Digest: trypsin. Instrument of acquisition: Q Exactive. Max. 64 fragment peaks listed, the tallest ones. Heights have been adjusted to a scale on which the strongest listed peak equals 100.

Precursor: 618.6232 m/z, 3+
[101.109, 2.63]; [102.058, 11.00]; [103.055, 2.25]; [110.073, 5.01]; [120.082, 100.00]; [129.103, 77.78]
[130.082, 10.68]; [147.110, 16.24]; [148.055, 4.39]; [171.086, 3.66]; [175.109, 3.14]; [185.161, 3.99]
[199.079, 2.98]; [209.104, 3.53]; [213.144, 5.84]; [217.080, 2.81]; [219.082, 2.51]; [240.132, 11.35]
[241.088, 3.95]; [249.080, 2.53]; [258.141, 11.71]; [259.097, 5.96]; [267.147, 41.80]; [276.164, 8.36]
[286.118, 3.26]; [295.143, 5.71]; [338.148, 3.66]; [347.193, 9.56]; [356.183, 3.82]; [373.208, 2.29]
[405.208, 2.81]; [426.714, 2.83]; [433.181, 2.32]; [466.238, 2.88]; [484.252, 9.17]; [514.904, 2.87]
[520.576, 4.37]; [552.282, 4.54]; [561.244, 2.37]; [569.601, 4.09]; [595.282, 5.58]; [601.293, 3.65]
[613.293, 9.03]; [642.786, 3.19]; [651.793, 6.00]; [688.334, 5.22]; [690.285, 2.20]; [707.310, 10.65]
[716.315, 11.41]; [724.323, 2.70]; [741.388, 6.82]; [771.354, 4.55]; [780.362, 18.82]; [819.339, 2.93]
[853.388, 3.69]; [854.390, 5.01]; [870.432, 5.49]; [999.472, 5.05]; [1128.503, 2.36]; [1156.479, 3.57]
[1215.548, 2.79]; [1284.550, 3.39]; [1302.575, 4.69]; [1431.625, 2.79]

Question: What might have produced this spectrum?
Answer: FFKESSEEEKEHAEK
Match probability: 0.99

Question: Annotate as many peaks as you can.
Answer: immonium K 101.109, immonium H 110.073, immonium F 120.082, y1-H2O 129.103, y1 147.110, HA internal 209.104, ES internal 217.080, y2-H2O 258.141, a2 267.147, b2 295.143, EHA internal 338.148, y3 347.193, y7-H2O(2+) 426.714, y4-H2O 466.238, y4 484.252, y13(3+) 520.576, b4 552.282, y14(3+) 569.601, y5-H2O 595.282, y5 613.293, y11-H2O(2+) 642.786, y11(2+) 651.793, y12-H2O(2+) 707.310, y12(2+) 716.315, y6 741.388, y13-H2O(2+) 771.354, y13(2+) 780.362, b14(2+) 854.390, y7 870.432, y8 999.472, y9 1128.503, y10 1215.548, y11 1302.575, y12 1431.625